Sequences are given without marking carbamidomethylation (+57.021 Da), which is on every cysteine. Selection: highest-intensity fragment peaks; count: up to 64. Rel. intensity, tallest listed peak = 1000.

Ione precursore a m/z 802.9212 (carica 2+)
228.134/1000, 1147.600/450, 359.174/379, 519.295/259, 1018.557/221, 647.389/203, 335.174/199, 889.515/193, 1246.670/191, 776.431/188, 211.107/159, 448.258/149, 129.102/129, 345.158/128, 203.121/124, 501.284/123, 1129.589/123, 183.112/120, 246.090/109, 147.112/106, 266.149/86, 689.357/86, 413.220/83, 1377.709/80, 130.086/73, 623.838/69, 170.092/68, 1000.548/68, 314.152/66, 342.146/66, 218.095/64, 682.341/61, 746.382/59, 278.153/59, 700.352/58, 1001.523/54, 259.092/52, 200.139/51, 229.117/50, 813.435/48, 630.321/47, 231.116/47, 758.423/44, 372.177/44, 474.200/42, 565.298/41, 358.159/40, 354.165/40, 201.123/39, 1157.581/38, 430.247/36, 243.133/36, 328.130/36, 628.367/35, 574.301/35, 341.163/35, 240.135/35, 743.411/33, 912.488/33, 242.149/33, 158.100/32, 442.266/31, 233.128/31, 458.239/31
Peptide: INMVEELEKALGMK [high]
Elemental formula: C69H121N17O22S2
Calculated monoisotopic mass: 1603.8314 Da
Explained intensity: 85%
Backbone bonds with an ion: 13 of 13
Protein: Lysine--tRNA ligase (KARS1, Q15046)
Location: 394-407
Protein's organism: Homo sapiens
Order not fixed by the main ion series: none
Fragment matches: 129.102 -> y1-H2O; 130.086 -> y1-NH3; 147.112 -> y1; 200.139 -> a2; 201.123 -> internal VE-CO; 203.121 -> internal MV-CO; 211.107 -> b2-NH3; 218.095 -> internal NM-CO; 228.134 -> b2; 229.117 -> internal VE; 231.116 -> internal MV; 242.149 -> internal ALG; 243.133 -> internal EL; 246.090 -> internal NM; 259.092 -> internal EE; 278.153 -> y2; 335.174 -> y3; 341.163 -> b3-H2O; 342.146 -> b3-NH3; 345.158 -> internal NMV; 354.165 -> internal EEL-H2O; 358.159 -> internal VEE; 359.174 -> b3; 372.177 -> internal EEL; 430.247 -> y4-H2O; 442.266 -> internal LEKA; 448.258 -> y4; 458.239 -> b4; 474.200 -> internal NMVE; 519.295 -> y5; 565.298 -> y10-H2O^2+; 574.301 -> y10^2+; 623.838 -> y11^2+; 647.389 -> y6; 689.357 -> y12^2+; 746.382 -> y13^2+; 758.423 -> y7-H2O; 776.431 -> y7; 889.515 -> y8; 1000.548 -> y9-H2O; 1001.523 -> y9-NH3; 1018.557 -> y9; 1129.589 -> y10-H2O; 1147.600 -> y10; 1157.581 -> b10; 1246.670 -> y11; 1377.709 -> y12

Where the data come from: Taxonomy: Homo sapiens. The sample was digested using trypsin. The fragmentation method was HCD.